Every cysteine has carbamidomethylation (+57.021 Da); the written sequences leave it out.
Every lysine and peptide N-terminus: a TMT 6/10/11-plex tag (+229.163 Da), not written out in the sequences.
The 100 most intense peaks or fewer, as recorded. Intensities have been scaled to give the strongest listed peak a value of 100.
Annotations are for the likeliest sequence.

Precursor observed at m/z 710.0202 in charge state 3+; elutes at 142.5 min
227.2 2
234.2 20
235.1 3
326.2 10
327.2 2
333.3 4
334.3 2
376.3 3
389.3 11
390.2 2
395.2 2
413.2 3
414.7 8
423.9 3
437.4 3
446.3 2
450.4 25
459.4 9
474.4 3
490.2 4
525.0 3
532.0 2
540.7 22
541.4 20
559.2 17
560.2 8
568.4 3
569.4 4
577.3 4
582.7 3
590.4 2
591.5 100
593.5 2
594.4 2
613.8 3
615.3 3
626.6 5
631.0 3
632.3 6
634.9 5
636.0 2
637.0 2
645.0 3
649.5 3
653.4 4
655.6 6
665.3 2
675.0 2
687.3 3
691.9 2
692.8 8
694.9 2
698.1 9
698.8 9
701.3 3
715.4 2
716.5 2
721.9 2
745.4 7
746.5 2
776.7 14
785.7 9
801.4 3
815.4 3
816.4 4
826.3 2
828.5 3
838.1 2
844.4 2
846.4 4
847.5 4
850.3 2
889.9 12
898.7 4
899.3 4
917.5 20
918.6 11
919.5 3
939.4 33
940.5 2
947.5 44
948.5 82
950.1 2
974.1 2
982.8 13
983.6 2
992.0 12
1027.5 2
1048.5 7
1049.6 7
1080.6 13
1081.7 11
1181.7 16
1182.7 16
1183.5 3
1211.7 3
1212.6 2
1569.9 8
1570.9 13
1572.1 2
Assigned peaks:
- b(8)++, 591.5
- y(8), 947.5
- b(14)-H2O++, 939.4
- y(2), 234.2
- b(6), 917.5
- y(5), 559.2
- b(8), 1181.7
- b(11)-H2O++, 776.7
- b(7), 1080.6
- b(15)++, 992.0
- b(6) 13C, 918.6
- b(6)++, 459.4
- b(11)++, 785.7
- y(5) 13C, 560.2
- b(11), 1569.9
- y(9), 1048.5
- b(4), 745.4
- b(3), 632.3
- b(5), 846.4
- y(3), 333.3
- b(9)-H2O++, 631.0
- y(10), 1211.7
- y(6), 687.3
- b(5)-H2O, 828.5
- y(10) 13C, 1212.6
- b(4) 13C, 746.5
- b(2), 446.3
Likeliest peptide: SEWLTAYTPYQPEVSQ [99%]
Calculated monoisotopic mass: 2127.0363 Da; Mass error: +1.1 ppm; Share of listed intensity explained: 47%; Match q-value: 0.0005; Measured neutral mass: 2127.039 Da; Termini: one end was not made by the enzyme; Residues the ladder does not order: S1-E2, P9-Y10, P12-E13

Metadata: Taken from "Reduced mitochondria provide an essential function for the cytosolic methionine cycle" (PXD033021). The sample under study is from Paratrimastix pyriformis. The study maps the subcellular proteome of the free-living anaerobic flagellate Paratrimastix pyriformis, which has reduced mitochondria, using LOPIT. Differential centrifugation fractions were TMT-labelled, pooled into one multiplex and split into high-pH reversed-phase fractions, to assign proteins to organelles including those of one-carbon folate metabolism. Recorded for this sample: material: cells; tmt channels: differential centrifugation subcellular fractions (LOPIT). Proteolysis was carried out with trypsin. The instrument was Orbitrap Fusion, and the fragmentation method was CID. The fragment scans are low resolution (about ±0.5 m/z).